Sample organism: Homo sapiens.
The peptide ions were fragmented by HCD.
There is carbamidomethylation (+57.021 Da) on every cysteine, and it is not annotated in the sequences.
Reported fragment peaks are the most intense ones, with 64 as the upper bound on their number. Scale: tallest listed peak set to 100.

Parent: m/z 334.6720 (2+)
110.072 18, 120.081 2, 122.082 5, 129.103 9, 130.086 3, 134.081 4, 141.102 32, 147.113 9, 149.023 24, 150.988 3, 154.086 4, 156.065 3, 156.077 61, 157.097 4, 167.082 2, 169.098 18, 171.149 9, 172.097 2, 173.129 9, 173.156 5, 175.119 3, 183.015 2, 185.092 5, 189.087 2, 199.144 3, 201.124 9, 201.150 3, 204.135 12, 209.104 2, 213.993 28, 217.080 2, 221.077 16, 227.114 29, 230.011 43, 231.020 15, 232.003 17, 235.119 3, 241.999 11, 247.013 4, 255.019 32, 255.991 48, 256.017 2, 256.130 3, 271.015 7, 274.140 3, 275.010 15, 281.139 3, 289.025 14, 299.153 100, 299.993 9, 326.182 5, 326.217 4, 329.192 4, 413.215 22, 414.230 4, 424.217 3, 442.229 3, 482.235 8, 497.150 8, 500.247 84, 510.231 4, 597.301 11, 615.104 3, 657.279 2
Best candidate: APSSVAH, high, 99%
Formula: C28H45N9O10
Error: +0.8 ppm
Matched intensity: 49%
Source protein: U5 small nuclear ribonucleoprotein TSSC4 (TSSC4, Q9Y5U2)
Residues: 107-113
Neutral mass: 667.329 Da
Order not fixed by the main ion series: none
Assignments: 299.153 y6^2+; 500.247 y5; 156.077 y1; 141.102 a2; 227.114 y2; 413.215 y4; 169.098 b2; 110.072 immonium H; 597.301 y6; 482.235 y5-H2O; 185.092 internal PS; 326.182 y3; 157.097 internal PS-CO; 274.140 internal SSV; 256.130 b3; 442.229 b5; 424.217 b5-H2O; 209.104 y2-H2O; 167.082 internal PS-H2O